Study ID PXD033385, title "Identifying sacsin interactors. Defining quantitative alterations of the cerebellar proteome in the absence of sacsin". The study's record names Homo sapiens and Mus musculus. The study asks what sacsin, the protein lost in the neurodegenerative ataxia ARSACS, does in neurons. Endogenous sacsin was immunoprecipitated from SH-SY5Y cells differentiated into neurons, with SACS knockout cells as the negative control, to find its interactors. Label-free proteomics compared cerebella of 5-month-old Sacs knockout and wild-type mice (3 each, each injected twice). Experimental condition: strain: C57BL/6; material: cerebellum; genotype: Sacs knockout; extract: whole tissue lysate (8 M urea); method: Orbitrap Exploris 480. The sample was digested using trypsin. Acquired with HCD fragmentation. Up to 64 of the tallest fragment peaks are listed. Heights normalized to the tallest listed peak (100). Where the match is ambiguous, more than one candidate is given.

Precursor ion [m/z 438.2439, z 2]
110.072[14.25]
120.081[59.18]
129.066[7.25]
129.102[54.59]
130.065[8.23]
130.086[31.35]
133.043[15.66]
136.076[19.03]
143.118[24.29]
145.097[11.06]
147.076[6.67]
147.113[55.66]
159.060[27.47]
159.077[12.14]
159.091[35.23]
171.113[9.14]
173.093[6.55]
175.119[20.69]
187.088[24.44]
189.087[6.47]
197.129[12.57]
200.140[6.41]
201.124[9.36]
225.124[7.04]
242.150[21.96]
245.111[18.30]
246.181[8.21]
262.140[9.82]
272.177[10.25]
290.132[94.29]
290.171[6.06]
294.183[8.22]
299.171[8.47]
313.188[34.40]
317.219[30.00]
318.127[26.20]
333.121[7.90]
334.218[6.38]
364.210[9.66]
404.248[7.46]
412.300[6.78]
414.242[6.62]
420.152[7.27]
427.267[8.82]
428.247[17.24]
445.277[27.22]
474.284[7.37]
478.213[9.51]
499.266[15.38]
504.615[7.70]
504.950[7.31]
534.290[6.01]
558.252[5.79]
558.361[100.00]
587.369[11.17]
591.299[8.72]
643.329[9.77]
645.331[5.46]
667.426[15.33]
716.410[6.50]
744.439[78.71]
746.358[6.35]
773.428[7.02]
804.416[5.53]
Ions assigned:
y_1 +K 147.113
y_2 +V 246.181
y_3 +A 317.219
y_4 +Q 445.277
y_5 +I 558.361
y_6 +W 744.439
b_2 +MW 318.127
y_1-H2O 129.102
y_1-NH3 130.086
y_4-H2O 427.267
y_4-NH3 428.247
y_6-NH3++ 364.210
a_2 290.132
internal AV-CO 143.118
internal AV 171.113
internal IQ 242.150
internal QAV 299.171
internal IQA 313.188
internal WIQA 499.266
immonium W 159.091
Ranking:
#1 MWIQAVK (0.99)
Modifications: none; Elemental formula: C41H66N10O9S; Theoretical neutral mass: 874.4735 Da; Error: -0.3 ppm; Bonds covered: 6 of 6
Probable second peptide in the scan: TGEILWR/2 at m/z 437.74, with b_2 159.077, y_1 175.119, y_3 474.284, y_4 587.369, y_5 716.410, y_6 773.428